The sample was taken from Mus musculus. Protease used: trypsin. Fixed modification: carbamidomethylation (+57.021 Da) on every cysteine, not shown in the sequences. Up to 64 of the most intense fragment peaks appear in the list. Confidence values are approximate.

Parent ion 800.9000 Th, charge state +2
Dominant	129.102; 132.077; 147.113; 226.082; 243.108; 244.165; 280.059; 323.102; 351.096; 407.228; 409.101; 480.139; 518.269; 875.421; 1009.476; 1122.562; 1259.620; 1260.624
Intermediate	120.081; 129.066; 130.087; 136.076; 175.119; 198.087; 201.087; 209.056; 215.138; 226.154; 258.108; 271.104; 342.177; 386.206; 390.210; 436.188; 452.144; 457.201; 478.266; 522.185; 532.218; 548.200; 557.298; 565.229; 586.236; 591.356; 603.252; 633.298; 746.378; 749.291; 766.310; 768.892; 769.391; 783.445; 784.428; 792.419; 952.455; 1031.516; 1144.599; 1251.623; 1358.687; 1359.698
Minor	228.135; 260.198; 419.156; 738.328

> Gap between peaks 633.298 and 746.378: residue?
The match is leucine or isoleucine (L/I): gap 113.080, residue mass 113.084.

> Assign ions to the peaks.
y1 (175.12), y3 (390.21), y4 (518.27), y5 (633.30), y6 (746.38), y7 (875.42), y8 (1031.52), y9 (1144.60), y10 (1259.62), y11 (1358.69), b2 (243.11), b3 (342.18), b4 (457.20), b2-NH3 (226.08), y10 iso1 (1260.62), y11 iso1 (1359.70)

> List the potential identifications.
  NQVDLK[+27.9949]ELDQSQR | 90%

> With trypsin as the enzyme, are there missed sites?
No, none.

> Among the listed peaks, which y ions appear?
y1, y3, y4, y5, y6, y7, y8, y9, y10 and y11.